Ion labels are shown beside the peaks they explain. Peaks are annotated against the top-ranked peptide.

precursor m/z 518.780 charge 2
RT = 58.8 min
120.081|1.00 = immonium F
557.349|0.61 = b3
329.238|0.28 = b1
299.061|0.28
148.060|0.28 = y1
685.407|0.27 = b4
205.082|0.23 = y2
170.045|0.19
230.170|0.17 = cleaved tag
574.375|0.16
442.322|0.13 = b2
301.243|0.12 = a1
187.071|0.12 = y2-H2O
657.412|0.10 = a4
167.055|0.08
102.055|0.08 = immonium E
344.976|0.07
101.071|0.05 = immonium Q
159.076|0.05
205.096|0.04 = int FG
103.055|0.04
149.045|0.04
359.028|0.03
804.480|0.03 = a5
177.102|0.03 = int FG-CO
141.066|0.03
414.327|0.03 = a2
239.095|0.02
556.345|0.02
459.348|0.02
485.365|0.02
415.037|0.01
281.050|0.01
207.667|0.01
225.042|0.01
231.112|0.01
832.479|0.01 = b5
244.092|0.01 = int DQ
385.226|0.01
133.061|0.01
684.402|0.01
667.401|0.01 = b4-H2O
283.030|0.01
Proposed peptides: {"[+229.1629]-VIDQFGE": "98%"}
Modifications: a TMT 6/10/11-plex tag on the N-terminus
Calculated mass: 1035.5440 Da
Matched intensity: 75%
Cleavages seen: 6 of 6
Residues whose order the peaks leave open: none

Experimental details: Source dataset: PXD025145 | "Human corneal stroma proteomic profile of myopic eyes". In terms of species, the sample is from Homo sapiens. Conditions of this sample: run type: fraction series; material: corneal stroma tissue (surgical lenticule); clinical group: myopia; tmt channels: low myopia (3 pools) and high myopia (3 pools); fraction: fraction 2. The protease here was trypsin. Acquisition details: instrument Q Exactive, fragmentation HCD.